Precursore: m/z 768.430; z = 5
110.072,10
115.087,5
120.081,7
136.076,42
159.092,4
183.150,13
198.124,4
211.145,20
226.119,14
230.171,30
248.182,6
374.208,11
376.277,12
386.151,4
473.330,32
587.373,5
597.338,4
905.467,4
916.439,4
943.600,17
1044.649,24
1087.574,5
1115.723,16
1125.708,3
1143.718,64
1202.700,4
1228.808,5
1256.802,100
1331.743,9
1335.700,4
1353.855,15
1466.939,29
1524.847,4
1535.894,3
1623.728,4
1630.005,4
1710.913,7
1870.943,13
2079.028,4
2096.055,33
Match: [TMT6plex]-LK[TMT6plex]AGDTVIPLYIPQC[Carbamidomethyl]GEC[Carbamidomethyl]K[TMT6plex]FC[Carbamidomethyl]LNPK[TMT6plex] (99%)
Modifications: a TMT 6/10/11-plex tag on the N-terminus, a TMT 6/10/11-plex tag on K2, carbamidomethylation on C15, carbamidomethylation on C18, a TMT 6/10/11-plex tag on K19, carbamidomethylation on C21 and a TMT 6/10/11-plex tag on K25; Cleavages seen: 14 of 24; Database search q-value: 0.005; Organism: Homo sapiens; Neutral mass: 3837.114 Da
Marked peaks:
120.081,immonium F
136.076,immonium Y
183.150,int(IP-CO)
198.124,int(PQ-CO)
211.145,int(IP)
226.119,int(PQ)
230.171,whole tag
374.208,int(PLY)
376.277,y_1
386.151,int(PQC[Carbamidomethyl])
473.330,y_2
587.373,y_3
943.600,b_5
1044.649,b_6
1115.723,a_7
1125.708,b_7-H2O
1143.718,b_7
1228.808,a_8
1256.802,b_8
1353.855,b_9
1466.939,b_10
1524.847,y_8
1630.005,b_11
1710.913,y_10
1870.943,y_11
2079.028,y_13-NH3
2096.055,y_13

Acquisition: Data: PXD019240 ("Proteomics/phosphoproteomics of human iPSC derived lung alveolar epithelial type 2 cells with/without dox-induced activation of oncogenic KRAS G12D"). Biological source: Homo sapiens. The sample: strain: iPSC line with NKX2-1 GFP and SFTPC tdTomato reporters; material: iPSC-derived alveolar epithelial type 2 cells; genotype: doxycycline-inducible KRAS G12D in AAVS1; extract: whole proteome; tmt mix: doxycycline vs vehicle. Enzyme: trypsin. Recorded on Q Exactive HF-X. The software merged each recognised isotope cluster into one peak at charge 1.